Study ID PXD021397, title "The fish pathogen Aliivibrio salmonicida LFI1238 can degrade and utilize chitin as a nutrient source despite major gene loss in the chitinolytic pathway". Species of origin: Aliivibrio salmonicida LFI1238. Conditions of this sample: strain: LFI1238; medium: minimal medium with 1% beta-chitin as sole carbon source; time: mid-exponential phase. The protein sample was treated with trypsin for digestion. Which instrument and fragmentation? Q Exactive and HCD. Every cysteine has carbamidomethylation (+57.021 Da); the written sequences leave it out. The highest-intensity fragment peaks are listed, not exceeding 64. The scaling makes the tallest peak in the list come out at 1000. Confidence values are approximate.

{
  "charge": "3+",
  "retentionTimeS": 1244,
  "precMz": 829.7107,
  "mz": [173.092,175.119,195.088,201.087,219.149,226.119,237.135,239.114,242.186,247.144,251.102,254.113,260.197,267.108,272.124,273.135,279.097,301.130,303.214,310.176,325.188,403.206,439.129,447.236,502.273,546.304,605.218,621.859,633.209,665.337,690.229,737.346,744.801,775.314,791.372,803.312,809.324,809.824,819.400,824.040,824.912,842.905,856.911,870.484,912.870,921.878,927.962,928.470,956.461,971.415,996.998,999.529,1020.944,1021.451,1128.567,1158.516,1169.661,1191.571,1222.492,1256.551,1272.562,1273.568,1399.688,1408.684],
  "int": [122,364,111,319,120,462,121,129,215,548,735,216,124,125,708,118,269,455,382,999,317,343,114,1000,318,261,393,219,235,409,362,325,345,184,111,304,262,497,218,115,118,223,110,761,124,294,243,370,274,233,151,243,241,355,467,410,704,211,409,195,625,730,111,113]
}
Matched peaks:
251.10: a2
279.10: b2
310.18: y2
325.19: int PQV
439.13: b3
447.24: y3
546.30: y4
633.21: b5
690.23: b6
744.80: b13++
775.31: a7
791.37: y20+++
803.31: b7
809.32: b14++
809.82: b14++ isotope
824.04: precursor-NH3+++
842.91: y14++
870.48: y7
912.87: b16-H2O++
921.88: b16++
927.96: y16++
928.47: y16++ isotope
971.42: b17++
999.53: y8
1020.94: b18++
1021.45: b18++ isotope
1128.57: y9
1222.49: b11
Peptide call: DYCGHGIGSQFHEEPQVVHYK, 99%
Modified residues: only the fixed ones | Elemental formula: C110H155N31O34S | Mass error: +1.2 ppm | Explained intensity: 49% | Protein: Methionine aminopeptidase (map, B6EK58) | Position in protein: 179-199 | Precursor neutral mass: 2486.110 Da | Residues the ladder does not order: G4-H5, G8-F11, P15-Q16, Y20-K21
Looks chimeric with: EAAINSDQYYVNNR [z=2] - y1 175.12, b2 201.09, b3 272.12, y3 403.21, y4 502.27, y5 665.34, y7 956.46, y9 1158.52, y10 1272.56